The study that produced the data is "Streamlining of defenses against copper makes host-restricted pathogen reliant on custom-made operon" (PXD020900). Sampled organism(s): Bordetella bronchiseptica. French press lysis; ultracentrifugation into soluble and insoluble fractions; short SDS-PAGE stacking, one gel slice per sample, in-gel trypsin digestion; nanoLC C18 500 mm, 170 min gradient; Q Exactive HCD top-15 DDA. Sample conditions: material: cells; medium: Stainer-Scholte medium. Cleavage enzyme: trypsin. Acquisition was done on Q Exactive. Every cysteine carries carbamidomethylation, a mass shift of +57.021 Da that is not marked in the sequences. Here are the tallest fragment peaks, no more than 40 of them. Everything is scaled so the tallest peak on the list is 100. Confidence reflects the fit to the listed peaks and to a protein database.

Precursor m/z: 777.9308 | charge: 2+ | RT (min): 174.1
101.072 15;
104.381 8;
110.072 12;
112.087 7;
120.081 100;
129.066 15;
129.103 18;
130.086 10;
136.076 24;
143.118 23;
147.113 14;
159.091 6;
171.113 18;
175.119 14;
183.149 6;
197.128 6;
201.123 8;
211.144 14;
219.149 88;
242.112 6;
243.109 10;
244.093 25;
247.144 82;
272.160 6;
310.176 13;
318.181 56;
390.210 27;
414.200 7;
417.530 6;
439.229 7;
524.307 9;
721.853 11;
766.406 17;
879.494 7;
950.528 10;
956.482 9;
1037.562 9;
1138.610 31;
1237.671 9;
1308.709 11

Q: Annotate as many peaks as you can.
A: 147.113 is y1 | 310.176 is y2 | 524.307 is y4 | 766.406 is y6 | 879.494 is y7 | 950.528 is y8 | 1037.562 is y9 | 1138.610 is y10 | 1237.671 is y11 | 1308.709 is y12 | 247.144 is b2 | 318.181 is b3 | 129.103 is y1-H2O | 130.086 is y1-NH3 | 219.149 is a2 | 143.118 is int. VA-CO | 171.113 is int. VA | 201.123 is int. VT | 243.109 is int. NQ | 272.160 is int. AVT | 101.072 is Imm-Q | 120.081 is Imm-F | 136.076 is Imm-Y

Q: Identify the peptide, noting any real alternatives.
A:
1. FVAVTSAINQTLYK 0.99

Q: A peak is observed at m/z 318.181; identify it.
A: The signal at m/z 318.181 is annotated b3: the first 3 residues (FVA), charge 1+.